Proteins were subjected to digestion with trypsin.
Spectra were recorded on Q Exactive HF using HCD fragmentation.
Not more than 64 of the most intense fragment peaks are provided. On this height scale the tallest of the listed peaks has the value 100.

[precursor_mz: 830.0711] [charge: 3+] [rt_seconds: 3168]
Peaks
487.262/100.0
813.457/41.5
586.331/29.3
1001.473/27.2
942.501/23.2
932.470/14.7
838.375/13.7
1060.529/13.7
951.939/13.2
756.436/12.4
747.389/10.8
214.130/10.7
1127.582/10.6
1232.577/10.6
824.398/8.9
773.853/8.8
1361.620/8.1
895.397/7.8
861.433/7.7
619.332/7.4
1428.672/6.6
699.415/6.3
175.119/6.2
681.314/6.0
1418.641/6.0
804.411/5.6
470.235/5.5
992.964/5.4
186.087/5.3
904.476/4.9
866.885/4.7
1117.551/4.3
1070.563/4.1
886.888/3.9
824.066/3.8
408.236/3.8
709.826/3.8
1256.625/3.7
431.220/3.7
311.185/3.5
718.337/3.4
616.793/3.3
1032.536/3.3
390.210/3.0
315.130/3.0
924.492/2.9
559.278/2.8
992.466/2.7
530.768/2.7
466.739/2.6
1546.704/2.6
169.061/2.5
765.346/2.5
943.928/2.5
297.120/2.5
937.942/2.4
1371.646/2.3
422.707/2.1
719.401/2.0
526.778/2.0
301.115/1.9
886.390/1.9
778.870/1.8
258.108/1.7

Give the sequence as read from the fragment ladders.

Precursor m/z = 830.0711, charge = 3+, neutral mass = 2487.191 Da.

y series (read from the C-terminus; start 19.018, water plus a proton):
y1 175.119: +156.101 = R
y3 390.210: +215.091 = a gap consistent with N + T, or Q + S
y4 487.262: +97.052 = P
y5 586.331: +99.069 = V
y6 699.415: +113.084 = L/I
y7 756.436: +57.021 = G
y8 813.457: +57.021 = G
y9 942.501: +129.044 = E
y10 1070.563: +128.062 = Q
y11 1127.582: +57.019 = G
y12 1256.625: +129.043 = E
y13 1371.646: +115.021 = D
y14 1428.672: +57.026 = G
From the last y ion to the intact peptide (MH+): 1059.53 = an unresolved gap

b ions in order from the N-terminus, measured from a proton (1.007):
b2 214.130: +213.123 = a gap consistent with G + R, or N + V
b3 311.185: +97.055 = P
b4 408.236: +97.051 = P
b6 619.332: +211.096 = a gap consistent with N + P
b7 747.389: +128.057 = Q
b8 804.411: +57.022 = G
b9 861.433: +57.022 = G
b10 932.470: +71.037 = A
b11 1060.529: +128.059 = Q
b12 1117.551: +57.022 = G
b13 1232.577: +115.026 = D
b14 1361.620: +129.043 = E
b15 1418.641: +57.021 = G
b16 1546.704: +128.063 = Q

What the steps support is [213.123 Da]PP[211.096 Da]QGGAQGDEGQEGGLVP[215.091 Da]R; they leave the rest open. I and L are not distinguished.

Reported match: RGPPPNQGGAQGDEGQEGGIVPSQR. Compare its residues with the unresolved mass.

213.123 Da is RG, whose residues add up to 213.123.
211.096 Da is PN, whose residues add up to 211.096.
215.091 Da is SQ, whose residues add up to 215.091.
Peptide mass: 2487.185 Da (calculated).

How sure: confident, 99%
Fragment ions: 175.12 = y1 | 390.21 = y3 | 487.26 = y4 | 586.33 = y5 | 699.42 = y6 | 756.44 = y7 | 813.46 = y8 | 942.50 = y9 | 1070.56 = y10 | 1127.58 = y11 | 1256.63 = y12 | 1371.65 = y13 | 1428.67 = y14 | 778.87 = y15++ | 992.47 = y20++ | 214.13 = b2 | 311.19 = b3 | 408.24 = b4 | 619.33 = b6 | 747.39 = b7 | 804.41 = b8 | 861.43 = b9 | 431.22 = b9++ | 932.47 = b10 | 466.74 = b10++ | 1060.53 = b11 | 530.77 = b11++ | 1117.55 = b12 | 559.28 = b12++ | 1232.58 = b13 | 616.79 = b13++ | 1361.62 = b14 | 681.31 = b14++ | 1418.64 = b15 | 709.83 = b15++ | 1546.70 = b16 | 773.85 = b16++ | 838.38 = b17++ | 866.89 = b18++ | 895.40 = b19++ | 951.94 = b20++ | 1001.47 = b21++ | 470.24 = y4-NH3 | 924.49 = y9-H2O | 526.78 = y10-H2O++ | 422.71 = b9-NH3++ | 765.35 = b16-NH3++ | 886.39 = b19-H2O++ | 886.89 = b19-NH3++ | 992.96 = b21-NH3++ | 904.48 = a10 | 1032.54 = a11 | 824.07 = prec-H2O+++ | 824.40 = prec-NH3+++ | 186.09 = int QG | 258.11 = int QE | 297.12 = int EGQ-H2O | 301.12 = int QGD | 315.13 = int EGQ